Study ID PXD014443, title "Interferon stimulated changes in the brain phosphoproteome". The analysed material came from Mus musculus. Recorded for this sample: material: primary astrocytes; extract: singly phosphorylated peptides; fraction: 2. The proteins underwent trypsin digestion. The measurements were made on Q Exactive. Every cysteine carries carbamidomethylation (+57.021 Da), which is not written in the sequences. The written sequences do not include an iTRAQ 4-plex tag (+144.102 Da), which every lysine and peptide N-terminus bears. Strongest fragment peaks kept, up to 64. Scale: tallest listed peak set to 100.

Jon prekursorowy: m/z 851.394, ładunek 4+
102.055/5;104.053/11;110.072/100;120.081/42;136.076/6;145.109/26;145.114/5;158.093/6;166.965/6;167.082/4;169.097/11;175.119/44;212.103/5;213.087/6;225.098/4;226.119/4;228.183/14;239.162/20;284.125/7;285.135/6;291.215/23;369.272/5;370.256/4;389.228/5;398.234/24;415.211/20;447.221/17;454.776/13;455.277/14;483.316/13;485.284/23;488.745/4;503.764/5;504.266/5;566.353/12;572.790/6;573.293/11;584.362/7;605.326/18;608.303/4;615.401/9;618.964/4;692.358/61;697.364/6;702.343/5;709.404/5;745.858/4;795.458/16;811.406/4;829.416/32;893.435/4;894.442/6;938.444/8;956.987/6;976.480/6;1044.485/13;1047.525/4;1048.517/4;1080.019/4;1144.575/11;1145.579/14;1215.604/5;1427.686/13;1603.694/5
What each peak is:
immonium E 102.055
immonium M 104.053
immonium H 110.072
immonium F 120.081
intact tag 145.109
y1-NH3 158.093
int(AP) 169.097
y1 175.119
int(PN) 212.103
int(PD) 213.087
int(HS) 225.098
int(PDA) 284.125
int(FH) 285.135
int(KP) 370.256
y7 2+ 415.211
b3-H3PO4 483.316
int(PDK) 485.284
y8 2+ 488.745
y10 2+ 572.790
y5 605.326
y11 2+ 608.303
y6 692.358
int(PDKPD) 697.364
y7-H2O 811.406
y7 829.416
y8 976.480
y9 1047.525
y10 1144.575
y10 isotope 1145.579
y11 1215.604
y13 1427.686
Sequences that fit:
  RLS[Phospho]T[Phospho]PNLMCNPDKPDAPAFHSSTLER	0.90
PTMs: phosphorylation on S3 and phosphorylation on T4
Formula: C133[13C]6H226N40[15N]2O49P2S2
Matched intensity: 64%
Bond coverage: 9 of 25